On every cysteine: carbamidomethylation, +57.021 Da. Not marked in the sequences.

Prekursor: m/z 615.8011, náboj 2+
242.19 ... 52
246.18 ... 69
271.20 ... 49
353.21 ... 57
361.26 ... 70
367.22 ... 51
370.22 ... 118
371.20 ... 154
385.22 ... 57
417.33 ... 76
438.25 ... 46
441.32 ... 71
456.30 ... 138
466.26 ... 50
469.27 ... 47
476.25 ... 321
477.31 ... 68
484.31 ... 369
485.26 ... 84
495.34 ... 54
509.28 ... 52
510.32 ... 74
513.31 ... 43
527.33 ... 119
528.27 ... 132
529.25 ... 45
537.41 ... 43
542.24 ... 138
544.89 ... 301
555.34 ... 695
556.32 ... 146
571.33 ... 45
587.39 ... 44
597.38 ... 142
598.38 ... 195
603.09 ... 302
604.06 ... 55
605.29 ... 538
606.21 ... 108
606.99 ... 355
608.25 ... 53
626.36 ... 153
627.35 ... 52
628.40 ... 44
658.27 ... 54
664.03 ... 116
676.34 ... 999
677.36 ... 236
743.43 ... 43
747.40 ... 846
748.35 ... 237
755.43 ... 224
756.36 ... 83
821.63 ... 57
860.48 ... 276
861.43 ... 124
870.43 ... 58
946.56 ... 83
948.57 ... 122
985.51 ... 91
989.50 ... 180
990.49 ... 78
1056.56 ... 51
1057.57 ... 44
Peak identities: 246.18 = y2 +AR | 361.26 = y3 +D | 476.25 = y4 +D | 605.29 = y5 +E | 676.34 = y6 +A | 747.40 = y7 +A | 860.48 = y8 +L | 989.50 = y9 +E | 495.34 = y9^2 | 544.89 = y10^2 +V | 242.19 = b3 +AAV | 371.20 = b4 +E | 484.31 = b5 +L | 555.34 = b6 +A | 626.36 = b7 +A | 755.43 = b8 +E | 870.43 = b9 +D | 985.51 = b10 +D | 1056.56 = b11 +A | 658.27 = y6-18 | 353.21 = b4-18 | 466.26 = b5-18 | 537.41 = b6-18 | 456.30 = a5 | 527.33 = a6 | 598.38 = a7 | 606.99 = p-18^2 | 477.31 = y4 isotope | 485.26 = b5 isotope | 556.32 = b6 isotope | 606.21 = y5 isotope | 627.35 = b7 isotope | 677.36 = y6 isotope | 748.35 = y7 isotope | 756.36 = b8 isotope | 861.43 = y8 isotope | 990.49 = y9 isotope
Putative peptide: AAVELAAEDDAR - 99%
Share of listed intensity explained: 78% | Cleavages seen: 10 of 11 | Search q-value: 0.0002 | Neutral mass: 1229.588 Da

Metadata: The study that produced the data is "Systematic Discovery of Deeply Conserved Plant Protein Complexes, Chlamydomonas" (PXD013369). The specimen is from Chlamydomonas reinhardtii. Sample conditions: run type: fraction series; strain: UTEX 2337 (cell wall-less); material: whole cells; extract: nuclear extract (CelLytic PN kit); method: size exclusion fractionation (BioSep-SEC-s4000), Orbitrap Fusion; fraction: 27. Cleavage enzyme: trypsin. MS2 resolution: low (0.5 m/z tolerance).